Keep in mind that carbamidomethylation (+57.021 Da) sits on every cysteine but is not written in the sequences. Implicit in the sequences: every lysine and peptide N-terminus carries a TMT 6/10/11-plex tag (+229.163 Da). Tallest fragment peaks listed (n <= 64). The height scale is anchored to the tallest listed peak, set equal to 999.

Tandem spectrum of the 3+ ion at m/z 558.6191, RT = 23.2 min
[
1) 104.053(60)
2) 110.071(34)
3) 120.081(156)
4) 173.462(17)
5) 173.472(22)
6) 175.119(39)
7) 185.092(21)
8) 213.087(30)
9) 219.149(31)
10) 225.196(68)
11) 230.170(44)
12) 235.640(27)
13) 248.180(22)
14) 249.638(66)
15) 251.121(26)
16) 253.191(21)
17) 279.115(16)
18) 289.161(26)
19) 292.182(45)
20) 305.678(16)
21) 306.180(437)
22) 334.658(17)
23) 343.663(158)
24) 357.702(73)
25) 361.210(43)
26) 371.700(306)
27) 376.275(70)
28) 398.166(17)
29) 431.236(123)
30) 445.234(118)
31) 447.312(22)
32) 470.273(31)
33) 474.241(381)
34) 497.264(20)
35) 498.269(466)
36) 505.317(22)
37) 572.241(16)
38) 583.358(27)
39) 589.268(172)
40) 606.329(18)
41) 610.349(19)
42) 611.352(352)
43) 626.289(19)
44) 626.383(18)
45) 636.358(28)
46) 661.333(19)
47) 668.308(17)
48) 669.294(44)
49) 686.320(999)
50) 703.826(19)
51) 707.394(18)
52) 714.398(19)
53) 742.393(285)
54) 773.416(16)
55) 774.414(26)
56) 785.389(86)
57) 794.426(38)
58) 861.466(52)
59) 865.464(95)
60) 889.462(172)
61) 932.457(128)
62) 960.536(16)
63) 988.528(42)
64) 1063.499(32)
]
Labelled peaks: 175.119 is y1 +R, 289.161 is y3 +GG, 474.241 is y5 +GQ, 589.268 is y6 +D, 686.320 is y7 +P, 343.663 is y7(2+), 785.389 is y8 +V, 932.457 is y9 +F, 1063.499 is y10 +M, 361.210 is b1 +M, 498.269 is b2 +H, 249.638 is b2(2+), 611.352 is b3 +L, 306.180 is b3(2+), 742.393 is b4 +M, 371.700 is b4(2+), 889.462 is b5 +F, 445.234 is b5(2+), 988.528 is b6 +V, 572.241 is y6-NH3, 668.308 is y7-H2O, 669.294 is y7-NH3, 334.658 is y7-H2O(2+), 470.273 is a2, 583.358 is a3, 714.398 is a4, 861.466 is a5, 960.536 is a6, 185.092 is PD-CO internal, 213.087 is PD internal, 251.121 is MF-CO internal, 279.115 is MF internal, 398.166 is PDGQ internal, 104.053 is immonium M, 110.071 is immonium H, 120.081 is immonium F, 230.170 is tag ion
Peptide call: MHLMFVPDGQGGR
Match confidence: 99%
Modifications: only the fixed ones; Elemental formula: C70[13C]4H117N20[15N]O19S2; Calculated monoisotopic mass: 1672.8381 Da; Intensity explained: 84%; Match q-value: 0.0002; Observed mass: 1672.835 Da; Residues the ladder does not order: G9-Q10

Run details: The sample was obtained from Thermochaetoides thermophila. Sample details: strain: CGMCC 3.17990; material: mycelium; medium: CCM medium; time: 3 days growth; temperature: 30, 50 and 55 °C mixed in one TMT set; fraction: 3. Digestion protease: trypsin. Instrument: Q Exactive Plus (fragmentation by HCD).